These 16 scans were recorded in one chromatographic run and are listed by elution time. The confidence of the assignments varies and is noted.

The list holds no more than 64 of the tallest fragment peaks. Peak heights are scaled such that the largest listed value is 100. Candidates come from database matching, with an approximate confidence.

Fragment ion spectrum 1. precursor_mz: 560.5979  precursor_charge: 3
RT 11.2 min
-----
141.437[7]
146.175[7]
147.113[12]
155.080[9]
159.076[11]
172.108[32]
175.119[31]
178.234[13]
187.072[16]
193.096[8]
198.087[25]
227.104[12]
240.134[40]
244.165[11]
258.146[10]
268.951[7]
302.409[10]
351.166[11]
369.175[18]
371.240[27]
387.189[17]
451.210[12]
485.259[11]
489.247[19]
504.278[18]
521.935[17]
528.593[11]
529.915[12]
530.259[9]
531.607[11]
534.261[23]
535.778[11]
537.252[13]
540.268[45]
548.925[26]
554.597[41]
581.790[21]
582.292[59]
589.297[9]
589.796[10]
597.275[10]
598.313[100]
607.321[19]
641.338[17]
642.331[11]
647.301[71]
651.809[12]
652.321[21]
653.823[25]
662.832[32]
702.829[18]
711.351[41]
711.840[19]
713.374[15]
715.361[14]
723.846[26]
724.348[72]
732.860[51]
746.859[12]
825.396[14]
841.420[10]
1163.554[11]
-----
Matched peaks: 175.119 y1, 371.240 y3, 534.261 y10^2+, 647.301 y12^2+, 258.146 b2, 387.189 b3, 485.259 y10-H3PO4^2+, 598.313 y12-H3PO4^2+, 662.832 y13-H3PO4^2+, 702.829 y13-H2O^2+, 240.134 b2-H2O, 369.175 b3-H2O, 554.597 prec-H2O^3+
Suggested sequence: EKEPEAASSRGS[Phospho]PVR
Reliability: low
Other possibilities: EKEPEAAS[Phospho]SRGSPVR (very low); EKEPEAASS[Phospho]RGSPVR (very low)
The fragments leave the site open.

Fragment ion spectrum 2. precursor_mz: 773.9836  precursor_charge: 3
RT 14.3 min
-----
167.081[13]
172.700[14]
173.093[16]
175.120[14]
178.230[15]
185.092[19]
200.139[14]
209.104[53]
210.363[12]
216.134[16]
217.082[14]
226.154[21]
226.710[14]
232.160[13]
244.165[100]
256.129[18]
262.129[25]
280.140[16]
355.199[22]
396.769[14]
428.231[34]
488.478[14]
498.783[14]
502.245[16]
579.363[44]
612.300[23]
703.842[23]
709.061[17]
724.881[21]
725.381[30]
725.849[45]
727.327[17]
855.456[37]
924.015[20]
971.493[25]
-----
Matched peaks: no ion series assigned
Suggested sequence: none found

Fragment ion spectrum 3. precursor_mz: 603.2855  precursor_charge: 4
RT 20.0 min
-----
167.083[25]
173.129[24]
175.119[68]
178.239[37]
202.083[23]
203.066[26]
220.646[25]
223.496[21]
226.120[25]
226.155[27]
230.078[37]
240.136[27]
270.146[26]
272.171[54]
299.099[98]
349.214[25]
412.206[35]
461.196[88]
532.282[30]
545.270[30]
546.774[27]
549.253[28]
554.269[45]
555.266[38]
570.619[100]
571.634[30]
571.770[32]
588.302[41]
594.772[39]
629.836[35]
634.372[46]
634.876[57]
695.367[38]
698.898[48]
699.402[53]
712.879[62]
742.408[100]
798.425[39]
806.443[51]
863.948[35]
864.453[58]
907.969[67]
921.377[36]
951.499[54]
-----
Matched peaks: 634.372 y5, 698.898 y12^2+, 742.408 y13^2+, 806.443 y14^2+, 863.948 y15^2+, 230.078 b2, 299.099 b3-H2O, 202.083 a2, 699.402 y12^2+ M+1, 864.453 y15^2+ M+1
Suggested sequence: NDSLSS[Phospho]DQSESVRPPPPRPHK
Reliability: very low
Other possibilities: NDS[Phospho]LSSDQSESVRPPPPRPHK (very low); NDSLS[Phospho]SDQSESVRPPPPRPHK (very low)
The fragments leave the site open.

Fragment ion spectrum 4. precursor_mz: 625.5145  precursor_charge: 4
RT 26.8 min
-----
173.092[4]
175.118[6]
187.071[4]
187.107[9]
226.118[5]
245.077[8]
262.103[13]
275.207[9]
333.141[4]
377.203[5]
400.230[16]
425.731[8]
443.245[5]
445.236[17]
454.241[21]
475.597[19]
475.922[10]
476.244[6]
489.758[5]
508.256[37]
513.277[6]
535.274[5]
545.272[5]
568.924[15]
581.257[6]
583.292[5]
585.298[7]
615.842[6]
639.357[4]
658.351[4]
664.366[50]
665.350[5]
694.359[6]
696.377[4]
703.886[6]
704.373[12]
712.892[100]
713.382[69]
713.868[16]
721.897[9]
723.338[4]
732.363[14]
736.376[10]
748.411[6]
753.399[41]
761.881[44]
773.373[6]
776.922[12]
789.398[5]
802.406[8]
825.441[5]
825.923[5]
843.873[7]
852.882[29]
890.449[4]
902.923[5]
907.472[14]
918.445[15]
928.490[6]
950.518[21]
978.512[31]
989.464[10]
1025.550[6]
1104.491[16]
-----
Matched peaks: no ion series assigned
Suggested sequence: unknown
Seems to contain ions of: KQNDVFGEADQ (2+, m/z 625.79): 262.103 y2, 333.141 y3, 585.298 b5, 732.363 b6, 989.464 b9, 1104.491 b10

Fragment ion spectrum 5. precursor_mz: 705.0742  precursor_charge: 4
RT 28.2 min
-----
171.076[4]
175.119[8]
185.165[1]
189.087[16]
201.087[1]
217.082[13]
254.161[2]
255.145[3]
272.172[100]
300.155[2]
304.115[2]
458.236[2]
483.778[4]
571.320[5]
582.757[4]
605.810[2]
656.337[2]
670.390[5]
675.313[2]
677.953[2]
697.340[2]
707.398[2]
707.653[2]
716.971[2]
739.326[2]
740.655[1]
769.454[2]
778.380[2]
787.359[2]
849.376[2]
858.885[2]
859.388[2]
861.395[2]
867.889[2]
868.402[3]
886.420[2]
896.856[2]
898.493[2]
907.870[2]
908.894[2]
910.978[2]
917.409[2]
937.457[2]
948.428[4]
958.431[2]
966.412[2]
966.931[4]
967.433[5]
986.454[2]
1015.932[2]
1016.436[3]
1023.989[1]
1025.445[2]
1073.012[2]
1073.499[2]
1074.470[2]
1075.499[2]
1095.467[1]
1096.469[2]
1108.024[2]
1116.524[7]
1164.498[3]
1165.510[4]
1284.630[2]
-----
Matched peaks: 175.119 y1, 272.172 y2, 458.236 y4, 571.320 y5, 670.390 y6, 769.454 y7, 898.493 y8, 1073.012 y18^2+, 217.082 b2, 304.115 b3, 958.431 b9, 1095.467 b10, 787.359 b21^3+, 849.376 b23^3+, 254.161 y2-H2O, 255.145 y2-NH3, 986.454 y17-NH3^2+, 1164.498 b11-H3PO4, 582.757 b11-H3PO4^2+, 739.326 b14-H3PO4^2+, 1025.445 b19-H3PO4^2+, 189.087 a2, 300.155 int(IAD), 1096.469 b10 M+1
Suggested sequence: SESGTNPREHS[Phospho]PSESEKEVVIADPR
Reliability: high
Other possibilities: none in contention
Molecular formula: C112H182N35O48P | Order not shown by the fragments: S1-E2, G4-P7, R8-E9, S11-K17, A22-D23

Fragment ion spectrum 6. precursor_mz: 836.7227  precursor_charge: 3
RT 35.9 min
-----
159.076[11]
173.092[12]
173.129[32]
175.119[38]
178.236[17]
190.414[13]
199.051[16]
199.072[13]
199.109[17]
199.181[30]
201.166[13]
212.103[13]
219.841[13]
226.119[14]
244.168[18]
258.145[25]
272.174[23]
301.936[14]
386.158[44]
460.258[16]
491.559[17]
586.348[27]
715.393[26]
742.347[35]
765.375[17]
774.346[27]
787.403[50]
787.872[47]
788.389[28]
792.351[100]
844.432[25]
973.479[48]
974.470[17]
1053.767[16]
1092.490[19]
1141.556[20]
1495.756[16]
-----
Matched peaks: no ion series assigned
Suggested sequence: unknown

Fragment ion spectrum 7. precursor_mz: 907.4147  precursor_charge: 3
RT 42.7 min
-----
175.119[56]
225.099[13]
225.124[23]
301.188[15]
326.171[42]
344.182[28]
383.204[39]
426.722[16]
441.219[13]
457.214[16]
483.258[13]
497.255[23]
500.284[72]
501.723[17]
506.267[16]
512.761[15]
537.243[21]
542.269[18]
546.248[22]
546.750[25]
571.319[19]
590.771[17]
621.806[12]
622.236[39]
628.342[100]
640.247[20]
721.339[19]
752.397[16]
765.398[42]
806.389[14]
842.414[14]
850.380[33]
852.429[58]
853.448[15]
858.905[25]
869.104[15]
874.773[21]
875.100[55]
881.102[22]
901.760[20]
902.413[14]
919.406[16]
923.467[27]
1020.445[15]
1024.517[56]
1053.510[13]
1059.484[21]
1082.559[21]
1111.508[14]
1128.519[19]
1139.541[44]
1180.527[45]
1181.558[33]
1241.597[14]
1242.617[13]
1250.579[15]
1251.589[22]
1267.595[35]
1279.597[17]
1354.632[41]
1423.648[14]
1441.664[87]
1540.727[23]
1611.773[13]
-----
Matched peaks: 175.119 y1, 542.269 y9^2+, 1267.595 y11, 1354.632 y12, 1441.664 y13, 721.339 y13^2+, 1540.727 y14, 571.319 b5, 628.342 b6, 500.284 y4-NH3, 1250.579 y11-NH3, 1423.648 y13-H2O, 765.398 y15-H3PO4^2+, 441.219 b9-H3PO4^2+, 1251.589 y11-NH3 M+1
Suggested sequence: NNIKTGSS[Phospho]PNSVSSSPTNS[Phospho]AITQLR
Reliability: very low
Other possibilities: NNIKTGSS[Phospho]PNSVSSSPT[Phospho]NSAITQLR (very low); NNIKTGSS[Phospho]PNSVSSSPTNSAIT[Phospho]QLR (very low); NNIKTGSS[Phospho]PNSVSSS[Phospho]PTNSAITQLR (very low)
The fragments leave the site open.

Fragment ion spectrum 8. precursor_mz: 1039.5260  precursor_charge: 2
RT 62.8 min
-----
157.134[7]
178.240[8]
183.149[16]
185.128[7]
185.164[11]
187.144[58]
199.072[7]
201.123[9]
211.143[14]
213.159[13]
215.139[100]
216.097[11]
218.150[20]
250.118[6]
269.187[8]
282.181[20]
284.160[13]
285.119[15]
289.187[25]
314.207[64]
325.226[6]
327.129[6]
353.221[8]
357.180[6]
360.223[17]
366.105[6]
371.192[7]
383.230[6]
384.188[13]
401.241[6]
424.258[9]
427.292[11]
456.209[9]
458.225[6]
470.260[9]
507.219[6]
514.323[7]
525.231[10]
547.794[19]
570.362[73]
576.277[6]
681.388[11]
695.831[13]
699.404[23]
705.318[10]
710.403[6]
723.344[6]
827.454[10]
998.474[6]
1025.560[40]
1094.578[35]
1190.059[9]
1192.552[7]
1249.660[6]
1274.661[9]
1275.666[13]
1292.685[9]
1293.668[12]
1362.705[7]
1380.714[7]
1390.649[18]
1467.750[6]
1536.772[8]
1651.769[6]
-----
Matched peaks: 218.150 y2, 289.187 y3, 360.223 y4, 570.362 y6, 699.404 y7, 827.454 y8, 1025.560 y10, 1192.552 y11, 1390.649 y13, 695.831 y13^2+, 1651.769 y16, 215.139 b2, 314.207 b3, 427.292 b4, 514.323 b5, 201.123 y2-NH3, 681.388 y7-H2O, 1094.578 y11-H3PO4, 547.794 y11-H3PO4^2+, 1292.685 y13-H3PO4, 187.144 a2, 157.134 int(LA-CO), 183.149 int(PL-CO), 185.128 int(LA), 185.164 int(LV-CO), 211.143 int(PL), 213.159 int(LV), 282.181 int(PLA), 353.221 int(PLAA), 366.105 int(PTS[Phospho]), 424.258 int(PLAAA), 456.209 int(PTQE)
Suggested sequence: TLVLSSSPTS[Phospho]PTQEPLAAAK
Reliability: very high
Other possibilities: none in contention
Molecular formula: C87H149N22O34P | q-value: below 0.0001 | Order not shown by the fragments: T1-L2, P8-T9, P11-T12, P15-L16, A19-K20

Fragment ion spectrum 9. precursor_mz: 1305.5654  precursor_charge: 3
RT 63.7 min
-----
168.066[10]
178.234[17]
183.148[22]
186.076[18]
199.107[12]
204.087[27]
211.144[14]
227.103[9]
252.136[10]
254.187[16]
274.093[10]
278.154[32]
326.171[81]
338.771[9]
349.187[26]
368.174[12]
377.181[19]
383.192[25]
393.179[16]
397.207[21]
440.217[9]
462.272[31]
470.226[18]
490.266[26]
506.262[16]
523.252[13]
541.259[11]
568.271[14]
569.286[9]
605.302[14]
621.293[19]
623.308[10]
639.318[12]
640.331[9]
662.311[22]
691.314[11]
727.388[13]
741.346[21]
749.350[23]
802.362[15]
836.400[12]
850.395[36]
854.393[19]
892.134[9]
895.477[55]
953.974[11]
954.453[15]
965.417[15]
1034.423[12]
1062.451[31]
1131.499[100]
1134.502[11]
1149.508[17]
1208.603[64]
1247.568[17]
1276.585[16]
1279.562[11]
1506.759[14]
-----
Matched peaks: 278.154 y2, 393.179 y3, 506.262 y4, 621.293 y5, 749.350 y6, 850.395 y7, 965.417 y8, 1149.508 y10, 227.103 b2, 1131.499 y10-H2O, 377.181 b4-H2O, 490.266 b5-H2O, 662.311 b7-NH3, 1134.502 b22-H2O^2+, 199.107 a2
Suggested sequence: EPAPLNGS[Phospho]AAELPATKEENQTGPTTT[Phospho]PSDTQDLDMK
Reliability: very low
Other possibilities: EPAPLNGSAAELPATKEENQTGPTT[Phospho]T[Phospho]PSDTQDLDMK (very low); EPAPLNGSAAELPATKEENQT[Phospho]GPTTT[Phospho]PSDTQDLDMK (very low); EPAPLNGSAAELPATKEENQTGPT[Phospho]TT[Phospho]PSDTQDLDMK (very low)
The fragments leave the site open.

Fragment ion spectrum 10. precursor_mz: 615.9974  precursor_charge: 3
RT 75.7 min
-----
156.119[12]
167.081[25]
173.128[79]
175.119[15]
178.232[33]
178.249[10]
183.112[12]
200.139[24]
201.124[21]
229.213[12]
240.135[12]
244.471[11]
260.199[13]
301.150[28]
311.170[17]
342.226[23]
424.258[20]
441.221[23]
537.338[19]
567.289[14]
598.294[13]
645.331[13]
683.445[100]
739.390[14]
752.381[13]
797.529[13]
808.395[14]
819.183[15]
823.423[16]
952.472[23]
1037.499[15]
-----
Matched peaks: 260.199 y2, 683.445 y6, 342.226 y6^2+, 201.124 b2, 183.112 b2-H2O, 441.221 b8-H3PO4^2+, 952.472 b9-H3PO4, 173.128 a2, 311.170 int(PVN), 424.258 int(LPVN), 537.338 int(PVNLL)
Suggested sequence: SLKEPS[Phospho]QEALPVNLLK
Reliability: moderate
Other possibilities: S[Phospho]LKEPSQEALPVNLLK (very low)
The fragments leave the site open.

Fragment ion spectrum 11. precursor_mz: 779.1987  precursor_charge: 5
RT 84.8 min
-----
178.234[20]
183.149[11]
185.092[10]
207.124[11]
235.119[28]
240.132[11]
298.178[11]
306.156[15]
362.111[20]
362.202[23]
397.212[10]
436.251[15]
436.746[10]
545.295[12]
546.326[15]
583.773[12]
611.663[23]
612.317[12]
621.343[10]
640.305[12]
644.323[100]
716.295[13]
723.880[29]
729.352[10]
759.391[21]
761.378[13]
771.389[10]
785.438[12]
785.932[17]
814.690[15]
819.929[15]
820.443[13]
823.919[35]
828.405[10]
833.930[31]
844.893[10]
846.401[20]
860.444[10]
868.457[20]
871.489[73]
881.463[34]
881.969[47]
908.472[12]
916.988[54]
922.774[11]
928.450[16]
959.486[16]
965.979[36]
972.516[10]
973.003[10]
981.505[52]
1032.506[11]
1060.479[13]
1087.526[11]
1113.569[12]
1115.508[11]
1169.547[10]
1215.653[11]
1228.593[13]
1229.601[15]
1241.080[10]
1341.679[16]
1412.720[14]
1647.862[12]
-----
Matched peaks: 362.202 y3, 546.326 y5, 871.489 y8, 436.251 y8^2+, 1215.653 y11, 785.438 y15^2+, 965.979 y18^2+, 644.323 y18^3+, 621.343 b6, 881.463 b16^2+, 916.988 b17^2+, 611.663 b17^3+, 981.505 b18^2+, 819.929 y16-H3PO4^2+, 868.457 y17-H3PO4^2+, 185.092 b2-H2O, 298.178 b3-H2O, 908.472 b17-NH3^2+, 972.516 b18-H2O^2+, 973.003 b18-NH3^2+, 207.124 int(PH-CO), 235.119 int(PH), 306.156 int(PHA), 362.111 int(PPS[Phospho]), 881.969 b16^2+ M+1
Suggested sequence: TTIPHALLTWRPTSGEAEPPS[Phospho]PSAVSEKPLDAISQK
Reliability: high
Other possibilities: none in contention
Molecular formula: C169H272N45O58P | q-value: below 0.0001 | Order not shown by the fragments: T1-A6, L7-E16, P19-S21, P22-V25, S26-K28, P29-D31, A32-I33, S34-K36

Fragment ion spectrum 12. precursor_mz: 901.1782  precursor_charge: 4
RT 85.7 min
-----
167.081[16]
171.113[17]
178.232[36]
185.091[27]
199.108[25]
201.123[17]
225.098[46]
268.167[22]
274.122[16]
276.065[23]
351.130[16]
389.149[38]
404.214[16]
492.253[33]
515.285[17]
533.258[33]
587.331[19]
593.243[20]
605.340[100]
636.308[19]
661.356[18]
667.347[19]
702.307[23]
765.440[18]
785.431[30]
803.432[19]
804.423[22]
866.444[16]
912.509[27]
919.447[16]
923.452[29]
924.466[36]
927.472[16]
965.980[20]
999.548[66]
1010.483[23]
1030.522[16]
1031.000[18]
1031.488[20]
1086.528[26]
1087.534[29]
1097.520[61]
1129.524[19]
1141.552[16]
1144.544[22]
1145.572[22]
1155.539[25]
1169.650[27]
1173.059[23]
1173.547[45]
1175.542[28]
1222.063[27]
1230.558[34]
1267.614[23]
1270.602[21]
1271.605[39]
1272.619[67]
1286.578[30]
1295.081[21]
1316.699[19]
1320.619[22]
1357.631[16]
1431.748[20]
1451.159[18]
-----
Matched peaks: no ion series assigned
Suggested sequence: not identified

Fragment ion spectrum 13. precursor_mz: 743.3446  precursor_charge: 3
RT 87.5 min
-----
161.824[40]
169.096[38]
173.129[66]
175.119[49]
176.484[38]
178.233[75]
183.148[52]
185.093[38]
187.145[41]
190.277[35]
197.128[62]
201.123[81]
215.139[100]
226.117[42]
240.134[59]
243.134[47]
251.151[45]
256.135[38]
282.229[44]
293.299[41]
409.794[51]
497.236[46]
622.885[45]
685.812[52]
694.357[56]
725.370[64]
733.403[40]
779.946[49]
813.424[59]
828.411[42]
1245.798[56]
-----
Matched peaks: no ion series assigned
Suggested sequence: unknown

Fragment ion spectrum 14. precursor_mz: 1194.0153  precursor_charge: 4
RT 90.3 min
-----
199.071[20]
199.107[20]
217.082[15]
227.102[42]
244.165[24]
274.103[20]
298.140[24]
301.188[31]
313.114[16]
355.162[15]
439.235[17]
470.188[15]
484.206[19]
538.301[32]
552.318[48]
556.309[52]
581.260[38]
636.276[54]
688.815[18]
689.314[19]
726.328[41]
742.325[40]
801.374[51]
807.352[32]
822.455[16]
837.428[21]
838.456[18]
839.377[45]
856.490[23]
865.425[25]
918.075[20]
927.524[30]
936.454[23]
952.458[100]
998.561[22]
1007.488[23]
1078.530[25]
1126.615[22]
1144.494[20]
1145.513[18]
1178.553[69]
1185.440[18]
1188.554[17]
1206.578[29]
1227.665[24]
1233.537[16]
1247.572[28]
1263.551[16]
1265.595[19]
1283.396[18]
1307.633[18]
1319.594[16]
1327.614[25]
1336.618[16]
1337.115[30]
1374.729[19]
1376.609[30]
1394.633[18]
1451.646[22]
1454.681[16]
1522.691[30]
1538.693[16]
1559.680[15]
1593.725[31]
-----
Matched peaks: no ion series assigned
Suggested sequence: unidentified

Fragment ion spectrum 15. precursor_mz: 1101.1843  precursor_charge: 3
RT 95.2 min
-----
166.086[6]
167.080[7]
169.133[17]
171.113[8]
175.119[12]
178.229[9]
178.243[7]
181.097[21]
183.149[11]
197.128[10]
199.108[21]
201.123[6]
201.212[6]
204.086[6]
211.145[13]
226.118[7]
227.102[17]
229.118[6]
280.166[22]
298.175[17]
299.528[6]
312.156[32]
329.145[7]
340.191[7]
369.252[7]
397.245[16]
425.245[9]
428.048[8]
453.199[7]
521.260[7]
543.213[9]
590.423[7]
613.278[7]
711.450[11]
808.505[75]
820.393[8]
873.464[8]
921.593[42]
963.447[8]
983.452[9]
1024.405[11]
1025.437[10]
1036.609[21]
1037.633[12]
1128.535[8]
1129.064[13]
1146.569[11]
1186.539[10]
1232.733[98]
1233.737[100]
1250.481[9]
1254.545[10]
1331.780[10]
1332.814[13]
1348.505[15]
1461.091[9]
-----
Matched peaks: no ion series assigned
Suggested sequence: no peptide assigned

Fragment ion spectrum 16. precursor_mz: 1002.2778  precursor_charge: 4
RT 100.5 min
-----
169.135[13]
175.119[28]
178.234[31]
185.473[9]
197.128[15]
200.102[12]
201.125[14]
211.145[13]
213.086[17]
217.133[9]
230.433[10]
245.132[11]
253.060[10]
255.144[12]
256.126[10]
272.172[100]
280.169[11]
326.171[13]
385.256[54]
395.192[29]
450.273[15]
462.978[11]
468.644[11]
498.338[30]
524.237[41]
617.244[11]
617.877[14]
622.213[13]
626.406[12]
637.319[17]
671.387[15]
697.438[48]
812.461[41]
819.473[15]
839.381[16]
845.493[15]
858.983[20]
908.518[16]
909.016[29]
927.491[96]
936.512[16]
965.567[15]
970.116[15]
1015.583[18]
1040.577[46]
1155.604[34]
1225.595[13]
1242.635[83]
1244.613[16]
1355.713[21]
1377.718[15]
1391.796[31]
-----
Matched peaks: 175.119 y1, 272.172 y2, 385.256 y3, 498.338 y4, 626.406 y5, 697.438 y6, 812.461 y7, 927.491 y8, 1040.577 y9, 1155.604 y10, 1242.635 y11, 1355.713 y12, 256.126 b3, 819.473 b8, 1391.796 b13, 858.983 b16^2+, 908.518 b17^2+, 1015.583 b19^2+, 255.144 y2-NH3, 1225.595 y11-NH3, 450.273 b5-H2O, 169.135 int(PV-CO), 197.128 int(PV), 200.102 int(AQ), 201.125 int(LS), 211.145 int(LP), 213.086 int(PD), 326.171 int(LPD), 622.213 int(PLS[Phospho]DE), 909.016 b17^2+ M+1
Suggested sequence: SAPVLIHTSKPFLPDIVLTPLS[Phospho]DELSDIDDAQILPR
Reliability: moderate
Other possibilities: SAPVLIHTSKPFLPDIVLT[Phospho]PLSDELSDIDDAQILPR (very low)
The fragments leave the site open.

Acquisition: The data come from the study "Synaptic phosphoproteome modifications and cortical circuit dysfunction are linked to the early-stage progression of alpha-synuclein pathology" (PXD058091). The sample comes from Mus musculus. Sample conditions: strain: C57; material: sensorimotor cortex homogenate; treatment: alpha-synuclein preformed fibrils; time: 3 months post-injection; extract: phosphopeptide enrichment (PolyMAC). The enzyme used for digestion was trypsin. Recorded with HCD fragmentation (instrument: Orbitrap Fusion Lumos).